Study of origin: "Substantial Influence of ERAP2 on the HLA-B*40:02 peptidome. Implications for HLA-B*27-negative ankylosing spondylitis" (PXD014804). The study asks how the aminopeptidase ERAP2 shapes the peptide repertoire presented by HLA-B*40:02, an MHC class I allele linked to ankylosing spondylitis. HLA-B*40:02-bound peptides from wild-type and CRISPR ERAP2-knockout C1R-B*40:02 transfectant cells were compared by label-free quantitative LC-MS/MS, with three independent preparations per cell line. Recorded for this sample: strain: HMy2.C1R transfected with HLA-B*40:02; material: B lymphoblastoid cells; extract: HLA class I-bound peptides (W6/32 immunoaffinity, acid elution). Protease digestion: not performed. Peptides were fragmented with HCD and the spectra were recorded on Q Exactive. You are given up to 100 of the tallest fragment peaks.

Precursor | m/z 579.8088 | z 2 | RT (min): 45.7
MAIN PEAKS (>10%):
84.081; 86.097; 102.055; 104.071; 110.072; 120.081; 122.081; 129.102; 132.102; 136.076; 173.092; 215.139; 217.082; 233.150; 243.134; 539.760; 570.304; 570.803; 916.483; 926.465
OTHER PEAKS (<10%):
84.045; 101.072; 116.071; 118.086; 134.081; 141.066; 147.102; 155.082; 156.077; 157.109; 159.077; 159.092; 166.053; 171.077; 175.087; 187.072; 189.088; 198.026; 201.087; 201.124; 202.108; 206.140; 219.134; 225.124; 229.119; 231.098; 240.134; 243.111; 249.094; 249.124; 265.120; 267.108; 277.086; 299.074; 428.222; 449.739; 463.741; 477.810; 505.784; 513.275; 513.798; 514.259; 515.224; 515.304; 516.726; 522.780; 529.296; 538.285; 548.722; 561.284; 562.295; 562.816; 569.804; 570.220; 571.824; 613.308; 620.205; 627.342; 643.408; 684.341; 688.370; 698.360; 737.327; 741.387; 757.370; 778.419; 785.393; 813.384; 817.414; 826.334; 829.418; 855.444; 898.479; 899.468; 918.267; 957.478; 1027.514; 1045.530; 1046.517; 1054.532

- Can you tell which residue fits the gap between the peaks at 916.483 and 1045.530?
  Gap 129.047: glutamate (E), residue mass 129.043.

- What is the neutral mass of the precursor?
  1157.603 Da, i.e. (m/z − 1.00728) × 2.

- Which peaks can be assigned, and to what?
  y1 +L (132.10), y2 +T (233.15), y6 (688.37), y7 +E (817.41), y8 +V (916.48), y9 +E (1045.53), b2 +IE (243.13), b5 +VER (627.34), b6 +N (741.39), b7 +N (855.44), b7^2+ (428.22), b8 +A (926.47), b8^2+ (463.74), b9 +T (1027.51), b9^2+ (514.26), y8-H2O (898.48), y8-NH3 (899.47), y8-H2O^2+ (449.74), b2-H2O (225.12), a2 (215.14), precursor-H2O^2+ (570.80), immonium E-H2O (84.05), immonium L/I (86.10), immonium E (102.06)

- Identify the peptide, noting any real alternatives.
  IEVERNNATL (confidence 0.99)

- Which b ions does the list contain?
  b2, b5, b6, b7, b8 and b9.

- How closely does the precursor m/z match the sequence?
  From the calculated m/z, 579.8093, an error of -0.9 ppm follows.

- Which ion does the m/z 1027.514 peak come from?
  m/z 1027.514 corresponds to b9, i.e. the first 9 residues (IEVERNNAT), charge 1+.

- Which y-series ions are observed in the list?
  y1, y2, y6, y7, y8 and y9.